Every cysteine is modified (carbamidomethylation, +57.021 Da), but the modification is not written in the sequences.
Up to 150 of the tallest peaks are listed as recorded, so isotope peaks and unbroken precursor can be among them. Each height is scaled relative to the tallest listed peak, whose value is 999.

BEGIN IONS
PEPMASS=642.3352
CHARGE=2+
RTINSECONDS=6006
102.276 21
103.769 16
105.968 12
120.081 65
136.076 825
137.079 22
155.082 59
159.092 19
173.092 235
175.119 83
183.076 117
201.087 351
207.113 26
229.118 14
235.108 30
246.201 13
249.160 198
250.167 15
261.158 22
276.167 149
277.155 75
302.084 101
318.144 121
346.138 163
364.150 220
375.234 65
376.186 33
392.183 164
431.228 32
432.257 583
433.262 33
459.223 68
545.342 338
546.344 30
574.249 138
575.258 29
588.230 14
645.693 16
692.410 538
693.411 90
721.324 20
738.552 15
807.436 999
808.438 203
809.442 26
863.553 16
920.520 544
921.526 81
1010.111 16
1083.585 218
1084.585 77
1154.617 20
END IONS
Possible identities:
1. EAYLDFLGVTR (99%)
Modifications: none
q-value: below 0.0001
Protein: Exopolyphosphatase (BSQ49_04575, A0A3S6QNK2)
Protein's organism: Liquorilactobacillus hordei
Observed mass: 1282.656 Da
Identified fragments:
m/z 120.081: immonium F
m/z 136.076: immonium Y
m/z 137.079: immonium Y 13C
m/z 173.092: a2
m/z 175.119: y1
m/z 183.076: b2-H2O
m/z 201.087: b2
m/z 207.113: internal AY-CO
m/z 229.118: internal LD
m/z 235.108: internal AY
m/z 249.160: internal YL-CO
m/z 261.158: internal FL
m/z 276.167: y2
m/z 277.155: internal YL
m/z 346.138: b3-H2O
m/z 364.150: b3
m/z 375.234: y3
m/z 376.186: internal LDF
m/z 392.183: internal YLD
m/z 432.257: y4
m/z 433.262: y4 13C
m/z 459.223: b4-H2O
m/z 545.342: y5
m/z 546.344: y5 13C
m/z 574.249: b5-H2O
m/z 692.410: y6
m/z 693.411: y6 13C
m/z 721.324: b6-H2O
m/z 807.436: y7
m/z 808.438: y7 13C
m/z 809.442: y7 13C2
m/z 920.520: y8
m/z 921.526: y8 13C
m/z 1083.585: y9
m/z 1084.585: y9 13C
m/z 1154.617: y10

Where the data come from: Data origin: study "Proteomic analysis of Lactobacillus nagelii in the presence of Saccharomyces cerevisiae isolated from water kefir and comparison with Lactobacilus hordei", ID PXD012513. Recorded for this sample: organism: Liquorilactobacillus hordei; strain: TMW 1.1822; material: whole culture cells; treatment: none (single culture); time: 10 hour; medium: water kefir medium. Digested with trypsin. Instrument: Q Exactive HF; fragmentation: HCD.